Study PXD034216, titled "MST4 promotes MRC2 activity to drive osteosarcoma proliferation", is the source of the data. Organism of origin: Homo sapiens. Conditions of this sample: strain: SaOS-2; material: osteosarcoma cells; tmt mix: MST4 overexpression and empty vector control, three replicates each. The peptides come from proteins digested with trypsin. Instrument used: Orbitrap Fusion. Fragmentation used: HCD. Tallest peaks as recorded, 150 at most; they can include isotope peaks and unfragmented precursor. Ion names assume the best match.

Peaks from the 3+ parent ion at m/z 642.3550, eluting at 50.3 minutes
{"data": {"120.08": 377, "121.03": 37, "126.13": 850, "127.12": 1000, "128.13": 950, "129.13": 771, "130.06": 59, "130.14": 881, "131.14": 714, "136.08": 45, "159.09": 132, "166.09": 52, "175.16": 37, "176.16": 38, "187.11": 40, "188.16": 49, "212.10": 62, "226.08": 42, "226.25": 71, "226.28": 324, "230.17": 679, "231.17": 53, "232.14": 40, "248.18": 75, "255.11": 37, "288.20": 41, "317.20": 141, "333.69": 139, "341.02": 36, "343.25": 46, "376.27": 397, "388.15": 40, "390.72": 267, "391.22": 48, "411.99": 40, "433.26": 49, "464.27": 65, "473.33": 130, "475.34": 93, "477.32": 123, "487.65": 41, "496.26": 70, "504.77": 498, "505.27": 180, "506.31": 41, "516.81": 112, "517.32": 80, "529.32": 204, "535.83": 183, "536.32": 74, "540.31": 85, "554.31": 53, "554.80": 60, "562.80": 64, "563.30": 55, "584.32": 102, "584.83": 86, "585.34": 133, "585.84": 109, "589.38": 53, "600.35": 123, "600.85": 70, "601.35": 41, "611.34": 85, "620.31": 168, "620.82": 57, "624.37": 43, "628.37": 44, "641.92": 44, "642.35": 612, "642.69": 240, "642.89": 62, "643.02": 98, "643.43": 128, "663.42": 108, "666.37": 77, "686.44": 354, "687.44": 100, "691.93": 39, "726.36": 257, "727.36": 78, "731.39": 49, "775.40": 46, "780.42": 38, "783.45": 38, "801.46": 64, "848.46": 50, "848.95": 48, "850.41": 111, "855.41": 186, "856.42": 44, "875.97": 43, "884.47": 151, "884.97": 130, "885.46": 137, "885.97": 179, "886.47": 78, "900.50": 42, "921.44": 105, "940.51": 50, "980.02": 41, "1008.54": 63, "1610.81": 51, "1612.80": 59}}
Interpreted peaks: 376.27 (y1 +K(tmt)), 475.34 (y2 +V), 589.38 (y3 +N), 686.44 (y4 +P), 801.46 (y5 +D), 535.83 (y7(2+) +LR), 600.35 (y8(2+) +E), 731.39 (y10(2+) +FD), 317.20 (b1 +(tmt)-S), 464.27 (b2 +F), 611.34 (b3 +F), 726.36 (b4 +D), 855.41 (b5 +E), 562.80 (b7(2+) +LR), 620.31 (b8(2+) +D), 775.40 (b11(2+) +PNV), 783.45 (y5-H2O), 642.35 (precursor(3+)), 120.08 (immonium F), 230.17 (cleaved tag), 126.13 (tag reporter), 127.12 (tag reporter), 128.13 (tag reporter), 129.13 (tag reporter), 130.14 (tag reporter), 131.14 (tag reporter), 231.17 (cleaved tag iso1), 563.30 (b7(2+) iso1), 600.85 (y8(2+) iso1), 601.35 (y8(2+) iso2), 620.82 (b8(2+) iso1), 642.69 (precursor(3+) iso1), 643.02 (precursor(3+) iso2), 687.44 (y4 iso1), 727.36 (b4 iso1), 856.42 (b5 iso1)
Proposed peptide: (tmt)-SFFDELRDPNVK(tmt)
Assignment confidence: 99%
Precursor mass error: -1.5 ppm | Matched intensity: 63% | Source protein: Glycogen synthase kinase-3 beta (GSK3B, P49841) | Protein's organism: Homo sapiens | Neutral mass: 1924.043 Da | Order not fixed by the main ion series: L6-R7